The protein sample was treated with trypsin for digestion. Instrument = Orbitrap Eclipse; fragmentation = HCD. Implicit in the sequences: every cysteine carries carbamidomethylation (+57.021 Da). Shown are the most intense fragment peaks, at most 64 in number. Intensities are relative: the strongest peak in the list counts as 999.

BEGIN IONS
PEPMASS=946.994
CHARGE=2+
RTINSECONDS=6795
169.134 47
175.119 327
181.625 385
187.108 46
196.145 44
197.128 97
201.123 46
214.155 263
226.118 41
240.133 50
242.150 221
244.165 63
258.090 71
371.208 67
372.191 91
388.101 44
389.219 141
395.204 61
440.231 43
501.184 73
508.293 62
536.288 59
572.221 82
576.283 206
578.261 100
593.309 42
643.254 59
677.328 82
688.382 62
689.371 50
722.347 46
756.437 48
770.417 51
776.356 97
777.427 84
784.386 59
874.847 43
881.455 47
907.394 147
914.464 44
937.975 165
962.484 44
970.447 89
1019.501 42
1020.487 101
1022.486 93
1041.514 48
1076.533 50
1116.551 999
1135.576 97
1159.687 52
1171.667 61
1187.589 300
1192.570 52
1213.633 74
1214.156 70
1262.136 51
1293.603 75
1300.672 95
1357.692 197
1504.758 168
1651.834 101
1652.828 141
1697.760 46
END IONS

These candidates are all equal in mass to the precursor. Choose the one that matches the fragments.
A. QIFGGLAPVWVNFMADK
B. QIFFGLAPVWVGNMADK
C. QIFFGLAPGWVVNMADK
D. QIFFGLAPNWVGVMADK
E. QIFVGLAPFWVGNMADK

Option C, QIFFGLAPGWVVNMADK.

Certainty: 99%
Assignments: 578.261 (y5) | 677.328 (y6) | 962.484 (y8) | 1019.501 (y9) | 1116.551 (y10) | 1187.589 (y11) | 1300.672 (y12) | 1357.692 (y13) | 1504.758 (y14) | 1651.834 (y15) | 242.150 (b2) | 389.219 (b3) | 536.288 (b4) | 593.309 (b5) | 777.427 (b7) | 371.208 (b3-H2O) | 372.191 (b3-NH3) | 576.283 (b5-NH3) | 688.382 (b6-H2O) | 689.371 (b6-NH3) | 214.155 (a2) | 508.293 (a4) | 226.118 (int APG) | 440.231 (int PGWV) | 1652.828 (y15 M+1)
Likely co-fragmented peptide: VVSTGVQAGIPMPCFTTALSFYDGYR [z=3] - 175.119 (y1) | 395.204 (y3) | 907.394 (y7) | 1020.487 (y8) | 1192.570 (y10) | 1697.760 (y14)